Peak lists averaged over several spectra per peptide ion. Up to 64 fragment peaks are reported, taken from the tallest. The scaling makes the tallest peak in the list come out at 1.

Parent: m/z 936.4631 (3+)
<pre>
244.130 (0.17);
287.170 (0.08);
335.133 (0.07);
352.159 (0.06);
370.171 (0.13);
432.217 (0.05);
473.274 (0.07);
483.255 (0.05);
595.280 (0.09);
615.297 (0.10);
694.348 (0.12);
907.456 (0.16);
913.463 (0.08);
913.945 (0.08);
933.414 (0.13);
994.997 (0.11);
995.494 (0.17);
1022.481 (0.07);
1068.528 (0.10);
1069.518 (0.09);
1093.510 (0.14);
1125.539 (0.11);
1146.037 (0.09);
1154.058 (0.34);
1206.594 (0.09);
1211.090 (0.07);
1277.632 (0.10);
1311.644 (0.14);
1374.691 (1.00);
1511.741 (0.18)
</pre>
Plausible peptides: {"SVGSGIGNFYSNLHPALADNVVYAADR": "99%"}
Share of listed intensity explained: 79%; Bond coverage: 17 of 26; From protein: Outer membrane protein assembly factor BamB (bamB, P77774); Order taken from the database: S1-G3, S4-I6, N12-L13, N20-V21, A24-R27
Annotated peaks: [(432.217, "y(4)"), (595.280, "y(5)"), (694.348, "y(6)"), (907.456, "y(8)"), (1022.481, "y(9)"), (1093.510, "y(10)"), (1206.594, "y(11)"), (1277.632, "y(12)"), (1374.691, "y(13)"), (1511.741, "y(14)"), (913.463, "y(17)(2+)"), (994.997, "y(18)(2+)"), (1068.528, "y(19)(2+)"), (1125.539, "y(20)(2+)"), (1154.058, "y(21)(2+)"), (244.130, "b(3)"), (1069.518, "b(11)"), (370.171, "b(5)-H2O"), (483.255, "b(6)-H2O"), (995.494, "y(18)(2+) M+1")]

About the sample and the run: The sample under study is from Escherichia coli. For these spectra the fragmentation method was HCD.